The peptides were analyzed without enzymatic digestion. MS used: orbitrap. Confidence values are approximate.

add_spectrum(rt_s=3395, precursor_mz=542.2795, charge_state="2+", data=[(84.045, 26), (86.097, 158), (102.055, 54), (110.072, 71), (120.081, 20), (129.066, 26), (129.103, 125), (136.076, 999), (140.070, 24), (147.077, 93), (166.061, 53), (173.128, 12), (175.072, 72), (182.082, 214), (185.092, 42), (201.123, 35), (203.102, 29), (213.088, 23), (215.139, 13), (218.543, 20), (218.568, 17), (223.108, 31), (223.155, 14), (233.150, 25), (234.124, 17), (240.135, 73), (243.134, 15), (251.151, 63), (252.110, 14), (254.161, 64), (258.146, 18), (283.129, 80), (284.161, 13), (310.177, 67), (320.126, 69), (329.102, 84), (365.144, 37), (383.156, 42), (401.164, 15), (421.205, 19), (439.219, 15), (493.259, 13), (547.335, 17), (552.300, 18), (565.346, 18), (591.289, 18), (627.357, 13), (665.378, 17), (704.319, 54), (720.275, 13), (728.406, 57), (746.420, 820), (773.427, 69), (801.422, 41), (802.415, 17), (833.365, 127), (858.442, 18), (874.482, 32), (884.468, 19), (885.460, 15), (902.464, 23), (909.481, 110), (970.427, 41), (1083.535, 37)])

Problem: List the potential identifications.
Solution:
1. SSYPRPLTY	almost certain

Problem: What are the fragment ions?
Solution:
86.097 → immonium L/I
136.076 → immonium Y
147.077 → a(2)
175.072 → b(2)
182.082 → y(1)
215.139 → int. LT
254.161 → int. PR
283.129 → y(2)
320.126 → b(3)-H2O
493.259 → y(4)
565.346 → int. PRPLT
591.289 → b(5)
728.406 → y(6)-H2O
746.420 → y(6)
773.427 → a(7)
801.422 → b(7)
874.482 → a(8)
884.468 → b(8)-H2O
902.464 → b(8)
909.481 → y(7)

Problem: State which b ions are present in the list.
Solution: b2, b5, b7 and b8.

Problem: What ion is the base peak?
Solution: The ion at m/z 136.076 is immonium Y, corresponding to the immonium ion of tyrosine.

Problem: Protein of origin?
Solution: Fos-related antigen 1 (FOSL1, P15407), residues 62 to 70.